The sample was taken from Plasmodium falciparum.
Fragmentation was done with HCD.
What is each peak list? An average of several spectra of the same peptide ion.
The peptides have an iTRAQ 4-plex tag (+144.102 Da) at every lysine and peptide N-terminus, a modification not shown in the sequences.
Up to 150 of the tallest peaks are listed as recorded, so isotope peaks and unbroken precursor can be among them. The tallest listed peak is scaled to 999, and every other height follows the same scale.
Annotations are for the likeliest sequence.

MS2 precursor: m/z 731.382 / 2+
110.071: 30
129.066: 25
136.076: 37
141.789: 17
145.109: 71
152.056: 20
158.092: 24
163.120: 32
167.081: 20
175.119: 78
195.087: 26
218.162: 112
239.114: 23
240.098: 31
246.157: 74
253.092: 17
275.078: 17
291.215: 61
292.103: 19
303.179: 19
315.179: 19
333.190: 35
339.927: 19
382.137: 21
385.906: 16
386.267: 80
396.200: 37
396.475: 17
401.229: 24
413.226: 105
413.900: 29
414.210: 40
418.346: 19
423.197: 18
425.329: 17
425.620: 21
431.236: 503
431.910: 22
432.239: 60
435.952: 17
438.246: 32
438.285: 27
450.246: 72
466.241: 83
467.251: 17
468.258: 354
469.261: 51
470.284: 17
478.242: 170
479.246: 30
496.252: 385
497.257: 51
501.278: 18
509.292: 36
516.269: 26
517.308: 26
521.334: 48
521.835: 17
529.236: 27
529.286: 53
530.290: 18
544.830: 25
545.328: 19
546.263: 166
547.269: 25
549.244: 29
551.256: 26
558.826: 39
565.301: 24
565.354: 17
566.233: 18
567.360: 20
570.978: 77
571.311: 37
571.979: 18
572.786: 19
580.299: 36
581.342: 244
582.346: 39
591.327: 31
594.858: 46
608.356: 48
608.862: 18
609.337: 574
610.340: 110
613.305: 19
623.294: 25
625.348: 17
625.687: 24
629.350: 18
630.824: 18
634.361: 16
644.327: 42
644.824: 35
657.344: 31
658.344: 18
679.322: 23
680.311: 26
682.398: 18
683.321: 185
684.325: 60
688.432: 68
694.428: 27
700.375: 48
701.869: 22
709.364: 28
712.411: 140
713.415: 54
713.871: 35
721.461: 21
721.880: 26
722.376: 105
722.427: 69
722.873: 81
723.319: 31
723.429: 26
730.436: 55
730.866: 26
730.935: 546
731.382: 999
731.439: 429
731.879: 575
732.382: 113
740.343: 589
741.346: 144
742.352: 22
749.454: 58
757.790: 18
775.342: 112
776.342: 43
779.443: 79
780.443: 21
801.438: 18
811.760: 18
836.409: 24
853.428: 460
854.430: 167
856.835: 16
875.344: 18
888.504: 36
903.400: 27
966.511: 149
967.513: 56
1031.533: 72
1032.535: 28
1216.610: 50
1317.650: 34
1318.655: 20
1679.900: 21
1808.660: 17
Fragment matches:
175.12  y1
303.18  y2
431.24  y3
546.26  y4
683.32  y5
740.34  y6
853.43  y7
966.51  y8
1216.61  y10
246.16  b1
333.19  b2
496.25  b3
609.34  b4
722.43  b5
779.44  b6
1031.53  b8
516.27  b8++
580.30  b9++
644.33  b10++
158.09  y1-NH3
413.23  y3-H2O
414.21  y3-NH3
529.24  y4-NH3
723.32  y6-NH3
836.41  y7-NH3
315.18  b2-H2O
478.24  b3-H2O
591.33  b4-H2O
218.16  a1
468.26  a3
581.34  a4
694.43  a5
722.38  parent-H2O++
731.38  parent++
195.09  internal GH
253.09  internal HD
423.20  internal LGHD
110.07  imm H
136.08  imm Y
145.11  tag ion
432.24  y3 isotope
469.26  a3 isotope
479.25  b3-H2O isotope
497.26  b3 isotope
547.27  y4 isotope
582.35  a4 isotope
610.34  b4 isotope
644.82  b10++ isotope
684.33  y5 isotope
722.87  parent-H2O++ isotope
723.43  b5 isotope
731.88  parent++ isotope
732.38  parent++ 2nd isotope
741.35  y6 isotope
742.35  y6 2nd isotope
780.44  b6 isotope
854.43  y7 isotope
967.51  y8 isotope
1032.54  b8 isotope
Assignment: TSYLLGHDQQR [secure]
PTMs: only the fixed ones
Chemical formula: C60[13C]3H100N19[15N]O20
Calculated mass: 1460.7494 Da
Explained intensity: 67%
Bonds covered: 10 of 10